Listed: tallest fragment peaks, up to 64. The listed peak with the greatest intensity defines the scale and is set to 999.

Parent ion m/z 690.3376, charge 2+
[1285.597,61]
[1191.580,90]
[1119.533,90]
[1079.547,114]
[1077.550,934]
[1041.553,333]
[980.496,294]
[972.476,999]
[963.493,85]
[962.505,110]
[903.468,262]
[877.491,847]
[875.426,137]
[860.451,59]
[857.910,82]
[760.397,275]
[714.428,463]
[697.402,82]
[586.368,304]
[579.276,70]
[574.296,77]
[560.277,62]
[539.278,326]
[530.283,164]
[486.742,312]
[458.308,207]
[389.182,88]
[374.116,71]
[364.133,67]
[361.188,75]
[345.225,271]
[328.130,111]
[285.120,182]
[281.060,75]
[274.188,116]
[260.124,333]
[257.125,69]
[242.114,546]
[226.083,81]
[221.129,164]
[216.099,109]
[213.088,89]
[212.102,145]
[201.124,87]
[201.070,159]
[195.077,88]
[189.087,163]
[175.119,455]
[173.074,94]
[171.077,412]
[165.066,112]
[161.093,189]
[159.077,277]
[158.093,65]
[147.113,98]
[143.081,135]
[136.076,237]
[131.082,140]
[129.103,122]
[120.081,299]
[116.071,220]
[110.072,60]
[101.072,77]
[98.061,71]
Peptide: STNPCYQQLAVR, fairly confident
Monoisotopic mass: 1378.6663 Da; Error: -4.1 ppm; Matched intensity: 48%; Stretches of unproven order: S1-T2
Identified fragments: y9 at 1077.550, y7 at 877.491, y6 at 714.428, y1 at 175.119, b2-H2O at 171.077, y9++ at 539.278, y5 at 586.368, y8 at 980.496, y3 at 345.225, imm. Y at 136.076, y4 at 458.308, a2 at 161.093, b3-H2O at 285.120, b2 at 189.087, internal-PC at 201.070, internal-NP at 212.102, y2 at 274.188, internal-TN at 216.099, internal-PC-CO at 173.074, y6-NH3 at 697.402, imm. Q at 101.072, internal-QQ at 257.125, internal-PCY at 364.133, y1-NH3 at 158.093

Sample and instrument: Digest: trypsin. Note that fragmentation was by HCD.